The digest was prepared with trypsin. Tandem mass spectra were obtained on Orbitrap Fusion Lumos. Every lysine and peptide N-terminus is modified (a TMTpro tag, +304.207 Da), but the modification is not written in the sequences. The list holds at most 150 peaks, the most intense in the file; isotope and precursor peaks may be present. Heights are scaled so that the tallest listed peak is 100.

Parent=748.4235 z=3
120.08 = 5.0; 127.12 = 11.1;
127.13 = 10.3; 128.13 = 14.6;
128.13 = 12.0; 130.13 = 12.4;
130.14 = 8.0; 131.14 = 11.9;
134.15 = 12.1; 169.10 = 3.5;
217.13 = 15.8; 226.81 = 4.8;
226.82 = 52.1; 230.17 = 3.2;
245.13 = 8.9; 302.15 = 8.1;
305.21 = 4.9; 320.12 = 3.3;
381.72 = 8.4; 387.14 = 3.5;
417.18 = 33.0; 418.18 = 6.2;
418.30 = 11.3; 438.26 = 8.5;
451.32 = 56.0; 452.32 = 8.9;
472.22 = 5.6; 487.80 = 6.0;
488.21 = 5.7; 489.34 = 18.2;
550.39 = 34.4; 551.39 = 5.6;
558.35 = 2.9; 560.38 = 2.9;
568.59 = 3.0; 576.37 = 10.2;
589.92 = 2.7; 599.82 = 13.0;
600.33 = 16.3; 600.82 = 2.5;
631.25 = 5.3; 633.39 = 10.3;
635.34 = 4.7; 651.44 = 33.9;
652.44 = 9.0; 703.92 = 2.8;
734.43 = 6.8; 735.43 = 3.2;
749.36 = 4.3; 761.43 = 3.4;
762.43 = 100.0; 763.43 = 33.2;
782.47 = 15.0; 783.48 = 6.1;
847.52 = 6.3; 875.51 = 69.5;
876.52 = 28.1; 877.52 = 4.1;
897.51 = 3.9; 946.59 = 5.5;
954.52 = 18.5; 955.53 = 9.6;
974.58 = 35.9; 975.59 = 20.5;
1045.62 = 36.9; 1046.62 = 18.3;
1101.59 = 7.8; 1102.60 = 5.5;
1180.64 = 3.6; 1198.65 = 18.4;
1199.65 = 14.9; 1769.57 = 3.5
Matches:
#1 LASGELVAPFGDMTVK: 0.99
Molecular formula: C89[13C]14H169N19[15N]4O29S | Theoretical neutral mass: 2242.2528 Da | Explained intensity: 88% | Cleavages seen: 15 of 15 | Residues the ladder does not order: none
Fragment annotation: 120.08 (Imm-F), 127.12 (reporter), 127.13 (reporter), 128.13 (reporter), 128.13 (reporter), 130.13 (reporter), 130.14 (reporter), 131.14 (reporter), 134.15 (reporter), 169.10 (internal AP), 217.13 (internal PF-CO), 245.13 (internal PF), 302.15 (internal PFG), 305.21 (tag ion), 320.12 (internal FGD), 417.18 (internal PFGD), 418.18 (internal PFGD iso1), 418.30 (b1), 451.32 (y1), 452.32 (y1 iso1), 489.34 (b2), 550.39 (y2), 551.39 (y2 iso1), 558.35 (b3-H2O), 576.37 (b3), 599.82 (y8²⁺), 600.33 (y8²⁺ iso1), 600.82 (y8²⁺ iso2), 633.39 (b4), 635.34 (y9²⁺), 651.44 (y3), 652.44 (y3 iso1), 734.43 (a5), 735.43 (a5 iso1), 762.43 (b5), 763.43 (b5 iso1), 782.47 (y4), 783.48 (y4 iso1), 847.52 (a6), 875.51 (b6), 876.52 (b6 iso1), 877.52 (b6 iso2), 897.51 (y5), 946.59 (a7), 954.52 (y6), 955.53 (y6 iso1), 974.58 (b7), 975.59 (b7 iso1), 1045.62 (b8), 1046.62 (b8 iso1), 1101.59 (y7), 1102.60 (y7 iso1), 1180.64 (y8-H2O), 1198.65 (y8), 1199.65 (y8 iso1)